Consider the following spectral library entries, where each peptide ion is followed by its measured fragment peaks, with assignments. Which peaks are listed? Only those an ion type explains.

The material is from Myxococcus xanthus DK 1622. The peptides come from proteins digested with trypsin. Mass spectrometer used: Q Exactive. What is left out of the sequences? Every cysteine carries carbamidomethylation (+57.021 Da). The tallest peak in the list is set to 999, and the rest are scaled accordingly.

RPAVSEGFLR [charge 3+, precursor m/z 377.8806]
84.045	108	Imm-E-H2O
86.097	999	Imm-L/I
102.055	182	Imm-E
112.087	47	Imm-R-NH3
120.081	311	Imm-F
157.108	42	y1-H2O
158.093	63	y1-NH3
175.119	562	y1
254.161	43	b2
271.176	44	y2-NH3
288.203	93	y2
325.198	240	b3
396.272	127	a4
424.267	145	b4
492.293	258	y4
511.304	47	b5
603.322	40	y5-H2O
621.333	67	y5
708.364	55	y6
Match confidence: almost certain